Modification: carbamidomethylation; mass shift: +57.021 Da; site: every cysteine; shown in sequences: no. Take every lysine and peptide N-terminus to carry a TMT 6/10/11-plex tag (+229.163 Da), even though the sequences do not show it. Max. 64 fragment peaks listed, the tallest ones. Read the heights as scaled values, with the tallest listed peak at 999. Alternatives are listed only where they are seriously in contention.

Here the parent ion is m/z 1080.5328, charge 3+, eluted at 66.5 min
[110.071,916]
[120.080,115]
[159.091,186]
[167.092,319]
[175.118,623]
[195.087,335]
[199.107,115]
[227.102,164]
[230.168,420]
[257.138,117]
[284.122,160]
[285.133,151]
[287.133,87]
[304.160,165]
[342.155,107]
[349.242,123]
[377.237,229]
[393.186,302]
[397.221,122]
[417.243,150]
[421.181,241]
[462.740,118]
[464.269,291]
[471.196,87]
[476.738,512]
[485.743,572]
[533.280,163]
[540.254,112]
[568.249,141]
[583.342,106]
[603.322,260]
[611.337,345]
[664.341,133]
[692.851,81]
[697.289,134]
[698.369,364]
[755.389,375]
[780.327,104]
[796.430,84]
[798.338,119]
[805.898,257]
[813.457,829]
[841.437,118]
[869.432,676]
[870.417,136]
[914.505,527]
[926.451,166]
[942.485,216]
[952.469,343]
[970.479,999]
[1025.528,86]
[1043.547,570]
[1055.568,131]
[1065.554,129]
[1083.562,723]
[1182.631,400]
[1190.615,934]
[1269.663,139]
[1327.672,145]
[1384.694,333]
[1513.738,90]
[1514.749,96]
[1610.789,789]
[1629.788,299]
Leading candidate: FSFSGNTLVSSSADPEGHFETPIWIER (0.99)
Modified residues: only the fixed ones
Molecular formula: C144[13C]4H216N35[15N]O46
Theoretical neutral mass: 3238.5774 Da
Error: -0.3 ppm
Matched intensity: 87%
Protein's organism: Homo sapiens
Ions assigned:
[110.071,916] "imm. H"
[120.080,115] "imm. F"
[159.091,186] "imm. W"
[167.092,319] "int. GH-28"
[175.118,623] "y1"
[195.087,335] "int. GH"
[199.107,115] "int. TP"
[227.102,164] "int. PE"
[230.168,420] "tag ion"
[257.138,117] "int. HF-28"
[284.122,160] "int. ADP"
[285.133,151] "int. HF"
[287.133,87] "y2-17"
[304.160,165] "y2"
[342.155,107] "int. GHF"
[349.242,123] "a1"
[377.237,229] "b1"
[393.186,302] "?"
[397.221,122] "int. PIW"
[417.243,150] "y3"
[421.181,241] "int. PEGH"
[462.740,118] "?"
[464.269,291] "b2"
[471.196,87] "int. EGHF"
[476.738,512] "?"
[485.743,572] "?"
[533.280,163] "?"
[540.254,112] "?"
[568.249,141] "int. PEGHF"
[583.342,106] "a3"
[603.322,260] "y4"
[611.337,345] "b3"
[664.341,133] "y10(2+)"
[692.851,81] "y11(2+)"
[697.289,134] "int. PEGHFE"
[698.369,364] "b4"
[755.389,375] "b5"
[780.327,104] "?"
[796.430,84] "y6-17"
[798.338,119] "?"
[805.898,257] "y13(2+)"
[813.457,829] "y6"
[841.437,118] "a6"
[869.432,676] "b6"
[870.417,136] "?"
[914.505,527] "y7"
[926.451,166] "?"
[942.485,216] "a7"
[952.469,343] "b7-18"
[970.479,999] "b7"
[1025.528,86] "y8-18"
[1043.547,570] "y8"
[1055.568,131] "a8"
[1065.554,129] "b8-18"
[1083.562,723] "b8"
[1182.631,400] "b9"
[1190.615,934] "y9"
[1269.663,139] "b10"
[1327.672,145] "y10"
[1384.694,333] "y11"
[1513.738,90] "y12"
[1514.749,96] "b13"
[1610.789,789] "y13"
[1629.788,299] "b14"

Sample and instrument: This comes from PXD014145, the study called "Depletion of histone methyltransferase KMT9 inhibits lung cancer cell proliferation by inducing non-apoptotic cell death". The sample is from Homo sapiens. The sample: strain: A549; material: cells; time: 3 days after transfection; medium: DMEM with 10% fetal calf serum; mixed conditions: siControl and siKMT9alpha knock-down, 4 replicates each. The proteins had been digested by trypsin. Spectra from Q Exactive, fragmentation method HCD.